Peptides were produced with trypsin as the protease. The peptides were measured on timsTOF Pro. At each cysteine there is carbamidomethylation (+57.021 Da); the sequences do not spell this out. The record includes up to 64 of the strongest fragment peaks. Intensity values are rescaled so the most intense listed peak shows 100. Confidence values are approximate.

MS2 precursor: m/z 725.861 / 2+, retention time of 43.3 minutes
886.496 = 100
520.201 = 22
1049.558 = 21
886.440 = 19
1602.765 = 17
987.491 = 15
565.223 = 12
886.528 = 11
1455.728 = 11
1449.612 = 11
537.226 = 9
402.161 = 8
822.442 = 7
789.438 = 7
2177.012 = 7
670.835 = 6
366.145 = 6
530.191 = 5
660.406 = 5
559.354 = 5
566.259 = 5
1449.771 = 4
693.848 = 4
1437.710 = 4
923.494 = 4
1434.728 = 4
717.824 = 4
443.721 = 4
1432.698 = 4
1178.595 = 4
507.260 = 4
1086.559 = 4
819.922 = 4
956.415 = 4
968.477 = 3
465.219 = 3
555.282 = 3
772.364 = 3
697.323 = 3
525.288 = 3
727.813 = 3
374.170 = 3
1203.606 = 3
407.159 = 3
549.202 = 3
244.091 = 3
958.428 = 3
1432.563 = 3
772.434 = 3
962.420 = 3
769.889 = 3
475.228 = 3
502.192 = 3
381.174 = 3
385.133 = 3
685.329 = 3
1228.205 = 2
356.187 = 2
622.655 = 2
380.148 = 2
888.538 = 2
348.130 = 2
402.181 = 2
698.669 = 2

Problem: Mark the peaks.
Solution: y8 at 886.50, y9 at 1049.56, b5 at 565.22, a5 at 537.23, b4 at 402.16, y7 at 789.44, y6 at 660.41, y5 at 559.35, y10 at 1178.60, y9++ at 525.29, b4-NH3 at 385.13

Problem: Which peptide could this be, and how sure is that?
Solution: GTNEYPETASIIR (almost certain)

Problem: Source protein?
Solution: Complement C1q subcomponent subunit C-like (c1qc, A0A8D0ALB3, Sander lucioperca), residues 123 to 135.

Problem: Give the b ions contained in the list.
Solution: b4 and b5.